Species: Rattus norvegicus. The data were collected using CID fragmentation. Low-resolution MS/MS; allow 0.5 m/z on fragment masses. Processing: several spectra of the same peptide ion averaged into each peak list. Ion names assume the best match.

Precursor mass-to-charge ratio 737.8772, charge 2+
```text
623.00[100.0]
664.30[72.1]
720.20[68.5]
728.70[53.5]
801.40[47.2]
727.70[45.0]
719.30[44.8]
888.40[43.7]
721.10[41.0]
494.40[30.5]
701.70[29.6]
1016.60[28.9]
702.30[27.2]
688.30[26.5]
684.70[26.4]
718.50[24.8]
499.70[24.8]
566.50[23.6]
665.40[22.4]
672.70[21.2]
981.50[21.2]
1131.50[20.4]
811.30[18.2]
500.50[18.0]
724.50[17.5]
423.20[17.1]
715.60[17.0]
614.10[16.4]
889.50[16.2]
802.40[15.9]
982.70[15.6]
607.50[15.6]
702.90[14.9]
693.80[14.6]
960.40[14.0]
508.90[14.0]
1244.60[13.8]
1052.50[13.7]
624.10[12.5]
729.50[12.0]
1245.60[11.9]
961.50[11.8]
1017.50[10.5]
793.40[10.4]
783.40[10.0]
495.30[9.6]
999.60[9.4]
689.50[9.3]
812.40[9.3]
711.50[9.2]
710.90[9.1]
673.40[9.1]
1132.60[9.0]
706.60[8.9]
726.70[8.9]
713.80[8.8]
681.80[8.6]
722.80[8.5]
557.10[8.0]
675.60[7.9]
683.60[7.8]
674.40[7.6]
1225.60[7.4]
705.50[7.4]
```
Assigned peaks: 423.20 (y3 +TFR), 494.40 (y4 +A), 664.30 (y6 +GL), 801.40 (y7 +H), 888.40 (y8 +S), 1016.60 (y9 +Q), 508.90 (y9++), 1131.50 (y10 +D), 1244.60 (y11 +L), 623.00 (y11++), 688.30 (y12++ +M), 811.30 (b7), 981.50 (b9 +GL), 1052.50 (b10 +A), 557.10 (y10-H2O++), 793.40 (b7-H2O), 728.70 (p-H2O++), 495.30 (y4 isotope), 665.40 (y6 isotope), 802.40 (y7 isotope), 812.40 (b7 isotope), 889.50 (y8 isotope), 1017.50 (y9 isotope), 1132.60 (y10 isotope), 1245.60 (y11 isotope)
Leading candidate: VMLDQSHGLATFR, confident
Elemental formula: C64H103N19O19S | Matched intensity: 48% | Bonds covered: 9 of 12 | Protein: Gamma-glutamylaminecyclotransferase (Ggact, Q4KM86) | Protein's organism: Rattus norvegicus | Residues the ladder does not order: G8-L9, T11-R13